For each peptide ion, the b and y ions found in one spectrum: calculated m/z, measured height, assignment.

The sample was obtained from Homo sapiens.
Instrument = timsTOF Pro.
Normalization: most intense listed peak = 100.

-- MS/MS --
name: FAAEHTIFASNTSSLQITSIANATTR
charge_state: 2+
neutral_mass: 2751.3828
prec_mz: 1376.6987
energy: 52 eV
质荷比,相对强度,归属
377.214,52,y3
556.251,12,b5
562.294,51,y5
633.331,60,y6
657.299,43,b6
746.416,56,y7
770.383,71,b7
917.452,12,b8
934.495,40,y9
988.489,44,b9
1047.579,54,y10
1175.638,30,y11
1288.722,25,y12
1290.611,32,b12
1377.643,100,b13

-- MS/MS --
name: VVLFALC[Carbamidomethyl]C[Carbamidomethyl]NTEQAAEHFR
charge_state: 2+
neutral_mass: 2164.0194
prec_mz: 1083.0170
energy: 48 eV
质荷比,相对强度,归属
199.144,40,b2
312.228,38,b3
322.187,47,y2
459.246,100,y3
459.297,49,b4
530.334,69,b5
588.289,41,y4
643.418,63,b6
659.326,52,y5
730.363,19,y6
803.448,30,b7
858.422,28,y7
963.479,40,b8
987.464,72,y8
1077.522,30,b9
1088.512,18,y9
1178.570,12,b10
1202.555,6,y10
1307.612,8,b11
1362.586,30,y11
1506.708,6,b13
1522.616,25,y12
1577.745,14,b14
1635.700,12,y13

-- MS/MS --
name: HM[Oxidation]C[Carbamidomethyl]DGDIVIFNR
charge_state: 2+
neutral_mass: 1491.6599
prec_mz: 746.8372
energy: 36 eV
质荷比,相对强度,归属
285.102,58,b2
436.230,100,y3
445.132,45,b3
549.314,50,y4
560.159,21,b4
648.383,63,y5
732.208,25,b6
761.467,9,y6
845.292,42,b7
876.494,9,y7
933.515,22,y8
944.360,9,b8
1048.542,32,y9
1057.444,39,b9
1208.573,54,y10

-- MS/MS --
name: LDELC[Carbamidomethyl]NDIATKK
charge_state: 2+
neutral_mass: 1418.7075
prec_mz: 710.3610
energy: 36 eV
质荷比,相对强度,归属
358.161,51,b3
376.255,59,y3
471.245,54,b4
560.377,11,y5
675.404,60,y6
789.446,76,y7
949.477,100,y8
1044.467,9,b9
1062.561,42,y9
1145.514,20,b10
1191.604,25,y10
1306.631,56,y11

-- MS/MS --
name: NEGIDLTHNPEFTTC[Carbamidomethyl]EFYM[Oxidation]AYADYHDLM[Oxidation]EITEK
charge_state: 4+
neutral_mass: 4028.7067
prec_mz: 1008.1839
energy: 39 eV
质荷比,相对强度,归属
244.093,71,b2
301.114,90,b3
377.203,51,y3
414.198,49,b4
490.287,10,y4
497.733,71,b9^2
529.225,24,b5
546.259,65,b10^2
610.781,100,b11^2
647.803,50,y10^2
684.315,59,b12^2
705.316,53,y11^2
734.839,42,b13^2
743.357,58,b7
857.885,58,y14^2
865.378,80,b15^2
880.416,35,b8
929.899,42,b16^2
931.403,20,y15^2
994.459,28,b9
994.476,33,y8
1003.433,58,b17^2
1012.934,25,y16^2
1084.965,69,b18^2
1086.469,52,y17^2
1150.990,34,y18^2
1158.483,21,b19^2
1220.554,33,b11
1231.005,74,y19^2
1281.529,42,y20^2
1332.053,55,y21^2
1367.623,35,b12
1405.587,47,y22^2
1468.670,44,b13
1470.108,19,y23^2
1569.718,41,b14

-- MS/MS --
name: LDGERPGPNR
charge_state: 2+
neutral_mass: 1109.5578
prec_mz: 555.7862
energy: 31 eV
质荷比,相对强度,归属
229.118,24,b2
286.140,13,b3
386.215,15,y3
415.182,5,b4
443.236,24,y4
540.289,100,y5
571.283,21,b5
725.358,17,b7
822.410,6,b8
882.454,11,y8
936.453,18,b9
997.481,6,y9

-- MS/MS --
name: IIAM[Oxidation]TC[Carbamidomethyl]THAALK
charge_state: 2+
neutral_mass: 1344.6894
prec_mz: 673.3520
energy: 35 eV
质荷比,相对强度,归属
298.213,75,b3
331.234,77,y3
402.271,84,y4
539.330,39,y5
640.378,78,y6
800.408,54,y7
901.456,30,y8
944.433,100,b8
1015.470,93,b9
1048.491,54,y9
1086.507,39,b10
1119.529,45,y10

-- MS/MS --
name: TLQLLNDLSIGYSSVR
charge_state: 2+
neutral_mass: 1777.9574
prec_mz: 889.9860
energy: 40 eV
质荷比,相对强度,归属
343.198,81,b3
448.251,100,y4
456.282,64,b4
569.366,94,b5
611.315,94,y5
668.336,64,y6
781.420,86,y7
798.436,31,b7
868.452,33,y8
981.536,35,y9
1096.563,32,y10
1323.690,21,y12
1436.774,74,y13
1564.833,32,y14

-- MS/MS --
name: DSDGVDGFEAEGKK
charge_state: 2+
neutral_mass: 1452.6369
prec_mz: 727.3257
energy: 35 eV
质荷比,相对强度,归属
318.093,39,b3
332.229,54,y3
375.115,79,b4
461.272,8,y4
474.183,81,b5
532.309,37,y5
589.210,50,b6
661.352,62,y6
808.420,36,y7
865.441,100,y8
980.468,89,y9
1079.537,58,y10
1136.558,59,y11

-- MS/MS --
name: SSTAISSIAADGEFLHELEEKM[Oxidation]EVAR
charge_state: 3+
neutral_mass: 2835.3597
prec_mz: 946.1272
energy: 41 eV
质荷比,相对强度,归属
276.119,67,b3
345.224,44,y3
347.156,26,b4
460.240,59,b5
547.272,49,b6
634.304,100,b7
693.838,70,y11^2
750.380,30,y12^2
818.425,45,b9
823.914,75,y13^2
878.440,23,y7
915.449,67,b18^2
916.946,59,y15^2
974.459,73,y16^2
1009.978,85,y17^2
1045.497,73,y18^2
1102.039,30,y19^2
1145.555,79,y20^2
1189.071,78,y21^2
1190.554,75,b13
1245.613,49,y22^2
1246.578,54,b23^2
1281.131,30,y23^2
1386.668,48,y11

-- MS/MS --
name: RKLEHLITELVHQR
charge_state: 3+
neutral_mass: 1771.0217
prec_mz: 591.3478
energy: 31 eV
质荷比,相对强度,归属
285.203,22,b2
303.178,23,y2
326.698,25,y5^2
332.698,52,b5^2
389.240,64,b6^2
391.219,55,y6^2
398.287,19,b3
440.236,56,y3
441.743,25,y7^2
445.782,61,b7^2
496.306,33,b8^2
498.285,22,y8^2
527.330,17,b4
539.305,68,y4
554.827,15,y9^2
560.827,48,b9^2
617.369,23,b10^2
623.357,23,y10^2
652.389,32,y5
664.389,66,b5
666.904,22,b11^2
735.433,28,b12^2
777.473,26,b6
781.432,40,y6
808.468,31,y13^2
882.479,100,y7
890.557,26,b7
995.563,46,y8
1108.647,4,y9
1120.647,18,b9
1233.731,4,b10